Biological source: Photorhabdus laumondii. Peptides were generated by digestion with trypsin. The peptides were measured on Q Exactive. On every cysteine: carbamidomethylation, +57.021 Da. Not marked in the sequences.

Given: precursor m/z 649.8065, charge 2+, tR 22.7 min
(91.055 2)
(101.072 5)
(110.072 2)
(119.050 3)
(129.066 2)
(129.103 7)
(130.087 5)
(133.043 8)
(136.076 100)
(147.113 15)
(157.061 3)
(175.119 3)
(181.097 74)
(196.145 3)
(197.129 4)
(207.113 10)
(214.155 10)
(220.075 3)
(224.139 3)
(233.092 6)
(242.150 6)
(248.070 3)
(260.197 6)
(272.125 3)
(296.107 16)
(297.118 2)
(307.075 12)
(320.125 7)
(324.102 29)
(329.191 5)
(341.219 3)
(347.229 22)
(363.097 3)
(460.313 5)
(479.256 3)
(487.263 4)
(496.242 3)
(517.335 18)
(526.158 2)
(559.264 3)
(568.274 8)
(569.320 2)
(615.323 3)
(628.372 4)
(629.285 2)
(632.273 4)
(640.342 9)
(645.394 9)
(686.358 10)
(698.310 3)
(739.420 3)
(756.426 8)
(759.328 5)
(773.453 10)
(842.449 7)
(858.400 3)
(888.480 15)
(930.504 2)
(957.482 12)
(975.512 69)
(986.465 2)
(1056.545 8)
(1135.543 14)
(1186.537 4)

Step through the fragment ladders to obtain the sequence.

Neutral precursor mass: 1297.598 Da, from m/z 649.8065 at charge 2+.

y ladder from the C-terminus, baseline water + proton = 19.018:
y1 147.113: +128.095 = K
y2 260.197: +113.084 = L/I
y3 347.229: +87.032 = S
y4 460.313: +113.084 = L/I
y5 517.335: +57.022 = G
y6 645.394: +128.059 = Q
y7 773.453: +128.059 = Q
y8 888.480: +115.027 = D
y9 975.512: +87.032 = S
y10 1135.543: +160.031 = C(+57.02)
Remainder from the last y ion to MH+: 163.06 = Y

b ladder, starting at 1.007 for a proton, read from the N-terminus:
b2 324.102: +323.095 = a gap that fits C(+57.02) + Y (order open)
b4 526.158: +202.056 = a gap that fits D + S (order open)

The peptide matched here is YCSDQQGLSLK; its mass is calculated as 1297.597 Da. The ladders do not distinguish L from I.

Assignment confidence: confident, 99%
What each peak is: 136.08 -> immonium Y, 975.51 -> y9, 324.10 -> b2, 347.23 -> y3, 517.34 -> y5, 296.11 -> a2, 888.48 -> y8, 147.11 -> y1, 1135.54 -> y10, 773.45 -> y7, 645.39 -> y6, 568.27 -> y10++, 133.04 -> immonium C(cam), 756.43 -> y7-NH3, 129.10 -> y1-H2O, 260.20 -> y2, 130.09 -> y1-NH3, 101.07 -> immonium Q, 460.31 -> y4, 628.37 -> y6-NH3, 363.10 -> int. CSD, 220.08 -> int. CS-CO, 248.07 -> int. CS, 479.26 -> y9-H2O++, 526.16 -> b4